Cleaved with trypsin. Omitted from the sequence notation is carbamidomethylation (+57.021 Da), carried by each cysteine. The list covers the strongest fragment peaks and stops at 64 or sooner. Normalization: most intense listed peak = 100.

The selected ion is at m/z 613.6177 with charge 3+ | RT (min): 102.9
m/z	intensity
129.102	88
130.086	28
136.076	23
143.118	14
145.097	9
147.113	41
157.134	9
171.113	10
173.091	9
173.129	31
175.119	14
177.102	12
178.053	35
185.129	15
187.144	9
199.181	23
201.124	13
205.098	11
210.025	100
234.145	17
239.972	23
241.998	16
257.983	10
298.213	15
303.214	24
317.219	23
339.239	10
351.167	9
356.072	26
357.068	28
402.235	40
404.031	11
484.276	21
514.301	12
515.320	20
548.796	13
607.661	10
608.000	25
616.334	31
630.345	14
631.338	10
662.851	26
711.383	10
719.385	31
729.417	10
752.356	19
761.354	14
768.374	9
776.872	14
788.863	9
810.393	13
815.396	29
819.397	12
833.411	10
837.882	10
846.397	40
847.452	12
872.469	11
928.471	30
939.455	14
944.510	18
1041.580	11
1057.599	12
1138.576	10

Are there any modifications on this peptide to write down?
No reportable modification.

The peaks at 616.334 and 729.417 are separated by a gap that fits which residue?
Spacing 113.083 -> leucine or isoleucine (L/I), residue mass 113.084.

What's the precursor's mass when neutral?
First m/z − 1.00728, then × 3: 1837.831 Da.

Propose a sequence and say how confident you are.
FGMDSYGHSQLPSDGLK (prob. 99%)

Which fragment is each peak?
y1-H2O: 129.102
y1-NH3: 130.086
Imm-Y: 136.076
y1: 147.113
a2: 177.102
b2: 205.098
y3: 317.219
y6: 616.334
y7: 729.417
y14++: 752.356
y16-NH3++: 837.882
y16++: 846.397
y9: 944.510
y11: 1138.576

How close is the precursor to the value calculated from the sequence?
By calculation the m/z is 613.6174, which means an error of +0.4 ppm.

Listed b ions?
b2.

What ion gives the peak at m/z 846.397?
The identity of the m/z 846.397 peak is y16++: the last 16 residues (GMDSYGHSQLPSDGLK), charge 2+.